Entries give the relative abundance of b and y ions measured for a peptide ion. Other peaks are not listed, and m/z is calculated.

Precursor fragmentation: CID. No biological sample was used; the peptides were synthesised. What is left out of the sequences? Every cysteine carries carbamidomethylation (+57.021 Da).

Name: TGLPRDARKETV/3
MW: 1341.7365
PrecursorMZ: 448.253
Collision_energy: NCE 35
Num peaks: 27
159.076 1 b2
219.134 1 y2
263.161 1 b5^2
272.160 1 b3
316.690 1 y5^2
320.674 1 b6^2
348.177 1 y3
352.208 100 y6^2
356.193 1 b7^2
369.213 1 b4
409.722 1 y7^2
434.243 1 b8^2
476.271 1 y4
487.773 1 y8^2
498.291 1 b9^2
525.314 1 b5
536.299 5 y9^2
562.812 2 b10^2
592.841 2 y10^2
613.336 2 b11^2
621.352 4 y11^2
632.373 1 y5
640.341 37 b6
703.410 1 y6
711.378 1 b7
818.437 1 y7
867.480 1 b8

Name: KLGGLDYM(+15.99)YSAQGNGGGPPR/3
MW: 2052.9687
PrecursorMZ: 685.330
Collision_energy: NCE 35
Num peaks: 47
235.160 2 b5^2
242.137 6 y5^2
242.186 6 b2
272.172 14 y2
299.208 8 b3
356.180 7 y8^2
356.229 7 b4
369.224 32 y3
374.205 5 b7^2
420.210 13 y9^2
426.246 24 y4
455.728 14 y10^2
469.313 20 b5
483.267 40 y5
499.244 32 y11^2
529.255 29 b9^2
540.289 53 y6
572.771 47 b10^2
584.340 23 b6
608.289 69 b11^2
654.294 61 y13^2
654.332 61 y7
672.319 100 b12^2
700.829 25 b13^2
711.353 87 y8
735.825 5 y14^2
747.404 12 b7
757.851 25 b14^2
786.362 41 b15^2
793.339 23 y15^2
814.872 34 b16^2
839.412 42 y9
843.383 60 b17^2
849.881 17 y16^2
878.391 15 y17^2
891.909 35 b18^2
894.439 27 b8
906.902 28 y18^2
910.449 29 y10
940.436 40 b19^2
997.481 14 y11
1057.502 9 b9
1144.534 27 b10
1160.544 3 y12
1215.571 16 b11
1343.630 4 b12
1470.643 1 y14

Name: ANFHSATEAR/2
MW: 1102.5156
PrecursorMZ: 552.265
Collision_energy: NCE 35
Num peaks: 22
175.119 6 y1
186.087 9 b2
246.156 21 y2
274.145 1 y5^2
279.127 3 b5^2
333.156 6 b3
365.169 1 b7^2
375.199 7 y3
386.191 50 y7^2
429.691 5 b8^2
459.725 68 y8^2
470.215 33 b4
476.246 17 y4
516.747 15 y9^2
547.283 17 y5
628.284 5 b6
634.315 100 y6
729.331 4 b7
771.374 43 y7
858.374 11 b8
918.443 14 y8
929.411 6 b9

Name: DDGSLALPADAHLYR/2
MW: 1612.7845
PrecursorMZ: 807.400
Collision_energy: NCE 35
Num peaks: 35
288.083 1 b3
338.182 3 y2
375.115 2 b4
423.217 1 y7^2
451.266 3 y3
471.743 3 y8^2
488.199 3 b5
528.285 2 y9^2
559.236 9 b6
563.804 2 y10^2
582.270 4 b12^2
588.325 5 y4
620.346 7 y11^2
659.362 7 y5
663.862 2 y12^2
672.320 17 b7
692.373 13 y13^2
720.344 3 b14^2
749.886 6 y14^2
769.373 5 b8
774.389 4 y6
840.410 1 b9
845.426 3 y7
942.479 100 y8
955.437 2 b10
1026.474 2 b11
1055.563 22 y9
1126.600 16 y10
1163.533 3 b12
1239.684 3 y11
1276.617 2 b13
1326.716 1 y12
1383.738 1 y13
1439.680 6 b14
1498.765 1 y14

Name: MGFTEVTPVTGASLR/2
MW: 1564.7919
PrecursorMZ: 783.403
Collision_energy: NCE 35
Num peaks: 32
288.203 2 y2
336.138 2 b3
352.208 1 y7^2
375.235 5 y3
400.735 1 y8^2
437.185 3 b4
446.272 2 y4
451.259 1 y9^2
503.294 16 y5
565.314 1 y11^2
566.228 11 b5
604.341 13 y6
615.838 1 y12^2
665.296 22 b6
689.372 3 y13^2
703.410 2 y7
717.883 3 y14^2
766.344 34 b7
800.462 100 y8
863.397 1 b8
901.510 84 y9
962.465 8 b9
1000.579 35 y10
1063.513 15 b10
1120.534 1 b11
1129.621 12 y11
1191.571 5 b12
1230.669 7 y12
1278.604 1 b13
1377.737 1 y13
1391.688 2 b14
1434.759 1 y14

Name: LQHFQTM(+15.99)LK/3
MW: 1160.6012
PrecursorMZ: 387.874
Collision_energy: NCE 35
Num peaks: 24
147.113 6 y1
190.108 2 b3^2
204.120 1 y3^2
242.150 12 b2
254.644 3 y4^2
260.197 6 y2
263.642 5 b4^2
318.673 4 y5^2
327.672 11 b5^2
379.209 51 b3
392.207 1 y6^2
407.232 6 y3
451.713 21 b7^2
460.737 49 y7^2
508.255 73 b8^2
508.280 73 y4
524.766 100 y8^2
526.277 12 b4
636.339 11 y5
654.336 2 b5
755.383 1 b6
783.407 8 y6
902.419 1 b7
920.466 1 y7

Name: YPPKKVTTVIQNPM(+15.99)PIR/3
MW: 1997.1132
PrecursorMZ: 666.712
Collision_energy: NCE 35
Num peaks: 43
261.123 9 b2
266.649 1 y4^2
288.203 1 y2
315.176 14 y5^2
358.176 1 b3
372.197 5 y6^2
385.256 14 y3
436.226 6 y7^2
458.269 2 b8^2
486.271 2 b4
492.768 6 y8^2
507.803 10 b9^2
532.291 4 y4
542.303 2 y9^2
564.345 23 b10^2
592.826 4 y10^2
614.366 6 b5
628.374 32 b11^2
629.344 100 y5
643.350 6 y11^2
685.396 46 b12^2
692.884 1 y12^2
713.434 2 b6
733.922 4 b13^2
743.387 41 y6
756.932 5 y13^2
807.440 17 b14^2
814.482 3 b7
820.979 4 y14^2
869.506 58 y15^2
871.445 33 y7
912.508 21 b16^2
915.530 3 b8
984.530 14 y8
1014.598 9 b9
1083.598 2 y9
1127.682 9 b10
1184.646 1 y10
1255.741 2 b11
1285.693 1 y11
1369.784 2 b12
1384.762 1 y12
1466.837 1 b13

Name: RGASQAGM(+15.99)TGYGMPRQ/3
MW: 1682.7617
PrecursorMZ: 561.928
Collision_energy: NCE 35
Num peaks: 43
200.619 3 y3^2
214.130 1 b2
266.139 3 y4^2
285.167 1 b3
286.151 2 b6^2
294.650 3 y5^2
303.178 4 y2
314.662 4 b7^2
372.199 5 b4
376.181 10 y6^2
388.179 10 b8^2
400.230 100 y3
404.692 7 y7^2
438.703 17 b9^2
455.216 15 y8^2
467.214 26 b10^2
500.258 21 b5
531.271 34 y4
548.746 64 b11^2
557.244 2 y10^2
571.295 9 b6
577.256 20 b12^2
588.292 88 y5
592.763 7 y11^2
628.316 13 b7
642.777 97 b13^2
656.792 3 y12^2
691.303 4 b14^2
735.827 9 y14^2
751.356 33 y6
764.338 4 y15^2
769.354 46 b15^2
775.352 8 b8
808.377 15 y7
876.399 5 b9
909.425 7 y8
933.421 11 b10
1056.460 1 y9
1096.484 1 b11
1113.482 1 y10
1153.505 1 b12
1284.546 1 b13
1470.646 1 y14

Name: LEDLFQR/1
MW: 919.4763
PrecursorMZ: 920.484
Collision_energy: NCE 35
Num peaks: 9
303.178 2 y2
358.161 4 b3
450.246 3 y3
471.245 2 b4
563.330 100 y4
618.313 2 b5
678.357 49 y5
746.372 1 b6
807.400 1 y6

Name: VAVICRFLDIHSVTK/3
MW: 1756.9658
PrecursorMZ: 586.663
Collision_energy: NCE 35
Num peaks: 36
171.113 3 b2
248.160 1 y2
270.181 4 b3
286.164 2 y5^2
342.706 10 y6^2
347.229 1 y3
350.202 1 b6^2
383.265 1 b4
400.219 2 y7^2
423.736 1 b7^2
434.261 5 y4
456.761 2 y8^2
480.278 4 b8^2
530.295 39 y9^2
537.792 4 b9^2
543.296 1 b5
571.320 7 y5
594.334 1 b10^2
608.346 2 y10^2
662.863 2 b11^2
684.404 7 y6
688.361 24 y11^2
699.397 1 b6
744.903 58 y12^2
755.914 1 b13^2
794.437 100 y13^2
799.431 9 y7
806.437 5 b14^2
829.956 34 y14^2
846.465 2 b7
912.515 2 y8
959.549 1 b8
1059.583 1 y9
1074.576 8 b9
1187.661 1 b10
1215.684 1 y10

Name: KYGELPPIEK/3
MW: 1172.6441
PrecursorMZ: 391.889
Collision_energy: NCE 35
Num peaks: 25
146.586 1 b2^2
147.113 6 y1
175.097 5 b3^2
195.123 6 y3^2
239.618 1 b4^2
243.650 2 y4^2
276.155 2 y2
292.166 100 b2
292.176 100 y5^2
296.160 13 b5^2
344.687 33 b6^2
349.187 47 b3
389.239 1 y3
413.239 1 y7^2
441.750 2 y8^2
449.755 9 b8^2
478.230 39 b4
486.292 40 y4
514.277 2 b9^2
523.282 13 y9^2
583.345 51 y5
591.314 54 b5
688.366 1 b6
696.429 1 y6
898.503 1 b8

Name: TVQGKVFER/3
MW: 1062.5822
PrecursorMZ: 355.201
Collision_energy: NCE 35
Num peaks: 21
175.119 1 y1
201.123 21 b2
226.119 1 y3^2
257.653 1 b5^2
275.653 1 y4^2
304.162 1 y2
307.187 1 b6^2
329.182 2 b3
339.700 1 y5^2
368.211 12 y6^2
380.721 1 b7^2
386.203 1 b4
432.240 100 y7^2
445.243 1 b8^2
451.230 2 y3
481.775 3 y8^2
514.298 1 b5
550.298 1 y4
613.367 1 b6
678.393 1 y5
735.415 1 y6

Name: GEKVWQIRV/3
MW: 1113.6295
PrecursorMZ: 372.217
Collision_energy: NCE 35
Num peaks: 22
118.086 7 y1
158.087 1 b3^2
187.071 31 b2
194.139 3 y3^2
258.169 8 y4^2
274.187 13 y2
300.661 23 b5^2
315.166 5 b3
351.208 16 y5^2
364.690 39 b6^2
387.271 80 y3
400.742 2 y6^2
414.235 12 b4
421.232 6 b7^2
464.790 100 y7^2
499.283 16 b8^2
515.330 24 y4
529.311 7 y8^2
600.314 8 b5
701.409 1 y5
728.373 3 b6
800.478 1 y6